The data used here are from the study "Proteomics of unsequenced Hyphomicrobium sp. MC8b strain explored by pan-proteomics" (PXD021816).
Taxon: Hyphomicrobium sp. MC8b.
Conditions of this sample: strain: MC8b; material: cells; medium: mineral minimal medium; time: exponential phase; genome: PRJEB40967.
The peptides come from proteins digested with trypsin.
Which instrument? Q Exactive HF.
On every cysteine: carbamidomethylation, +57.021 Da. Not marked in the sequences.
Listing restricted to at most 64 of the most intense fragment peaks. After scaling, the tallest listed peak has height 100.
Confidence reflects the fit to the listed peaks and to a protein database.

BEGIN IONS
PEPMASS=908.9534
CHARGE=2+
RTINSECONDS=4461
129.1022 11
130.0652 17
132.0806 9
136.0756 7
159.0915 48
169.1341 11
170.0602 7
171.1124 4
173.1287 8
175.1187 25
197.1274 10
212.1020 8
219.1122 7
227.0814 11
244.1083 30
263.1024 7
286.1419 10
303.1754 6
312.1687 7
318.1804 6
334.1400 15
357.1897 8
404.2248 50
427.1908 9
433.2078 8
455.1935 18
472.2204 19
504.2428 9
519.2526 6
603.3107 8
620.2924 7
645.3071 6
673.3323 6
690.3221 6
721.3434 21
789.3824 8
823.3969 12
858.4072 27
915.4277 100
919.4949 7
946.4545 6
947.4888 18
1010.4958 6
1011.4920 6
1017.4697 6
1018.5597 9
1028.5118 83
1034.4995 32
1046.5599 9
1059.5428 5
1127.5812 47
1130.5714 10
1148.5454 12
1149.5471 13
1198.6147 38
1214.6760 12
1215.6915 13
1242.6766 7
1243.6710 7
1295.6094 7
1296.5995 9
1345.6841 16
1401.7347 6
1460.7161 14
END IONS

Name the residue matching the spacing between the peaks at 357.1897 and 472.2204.
Measured gap 115.0307 versus residue mass 115.0269: a match to aspartate (D).

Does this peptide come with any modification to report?
Nope.

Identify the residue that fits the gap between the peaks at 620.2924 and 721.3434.
Observed difference: 101.0510. Matching residue: threonine (T). Residue mass: 101.0477.

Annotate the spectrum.
| m/z | ion |
|---|---|
| 175.1187 | y1 +R |
| 303.1754 | y2 +Q |
| 404.2248 | y3 +T |
| 519.2526 | y4 +D |
| 620.2924 | y5 +T |
| 721.3434 | y6 +T |
| 858.4072 | y7 +H |
| 915.4277 | y8 +G |
| 1028.5118 | y9 +I |
| 1127.5812 | y10 +V |
| 1198.6147 | y11 +A |
| 1345.6841 | y12 +F |
| 1460.7161 | y13 +D |
| 244.1083 | b2 +WG |
| 357.1897 | b3 +L |
| 472.2204 | b4 +D |
| 690.3221 | b6 +FA |
| 789.3824 | b7 +V |
| 1010.4958 | y9-H2O |
| 1011.4920 | y9-NH3 |
| 171.1124 | int GL |
| 219.1122 | int FA |
| 263.1024 | int DF |
| 286.1419 | int GLD |
| 318.1804 | int FAV |
| 334.1400 | int DFA |
| 433.2078 | int GLDF |
| 159.0915 | immonium W |

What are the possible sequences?
* WGLDFAVIGHTTDTQR [very high]

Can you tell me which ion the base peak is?
m/z 915.4277 is labelled y8, which refers to the last 8 residues (GHTTDTQR), charge 1+.

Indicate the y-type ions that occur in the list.
y1, y2, y3, y4, y5, y6, y7, y8, y9, y10, y11, y12 and y13.

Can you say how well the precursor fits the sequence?
theoretical_mz=908.9525; error=+1.0 ppm.